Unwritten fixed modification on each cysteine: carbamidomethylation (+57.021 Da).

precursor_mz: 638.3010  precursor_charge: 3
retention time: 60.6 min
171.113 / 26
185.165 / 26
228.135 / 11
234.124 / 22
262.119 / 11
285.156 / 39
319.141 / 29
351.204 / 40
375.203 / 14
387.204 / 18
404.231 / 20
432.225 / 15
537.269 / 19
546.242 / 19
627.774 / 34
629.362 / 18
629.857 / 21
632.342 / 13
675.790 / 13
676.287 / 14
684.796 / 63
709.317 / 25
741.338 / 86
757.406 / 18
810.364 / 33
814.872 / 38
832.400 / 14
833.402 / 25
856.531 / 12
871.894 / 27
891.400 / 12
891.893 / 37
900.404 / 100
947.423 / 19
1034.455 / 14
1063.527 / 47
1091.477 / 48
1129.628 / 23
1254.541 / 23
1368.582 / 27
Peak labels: 351.20: y(3) +GFK; 537.27: y(5) +AD; 709.32: y(7) +GD; 810.36: y(8) +T; 947.42: y(9) +H; 1034.46: y(10) +S; 1091.48: y(11) +G; 546.24: y(11)++; 1254.54: y(12) +Y; 627.77: y(12)++; 1368.58: y(13) +N; 684.80: y(13)++; 741.34: y(14)++ +L; 814.87: y(15)++ +F; 871.89: y(16)++ +N; 900.40: y(17)++ +G; 171.11: b(2) +IG; 285.16: b(3) +N; 432.23: b(4) +F; 675.79: y(13)-H2O++; 676.29: y(13)-NH3++; 891.40: y(17)-H2O++; 891.89: y(17)-NH3++; 404.23: a(4); 228.14: internal-LN; 234.12: internal-NF-CO; 262.12: internal-NF; 319.14: internal-GNF; 375.20: internal-NFL
Putative peptide: IGNFLNYGSHTGDADGFK [0.99]
Calculated monoisotopic mass: 1911.8751 Da | Precursor mass error: +3.1 ppm | Explained intensity: 79% | Backbone bonds with an ion: 13 of 17 | Order not fixed by the main ion series: G12-D13, A14-D15, G16-K18

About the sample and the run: Organism: Cricetulus griseus. Sample details: strain: CHO-K1GS (non-antibody producing); material: cell pellet; medium: CD FortiCHO with 4 mM L-glutamine; treatment: cycloheximide before harvest; dose: 100 µg/ml for 5 min; time: 96 h (exponential phase). Protein digestion was performed with trypsin. Note that the data were acquired on Orbitrap Eclipse with HCD fragmentation.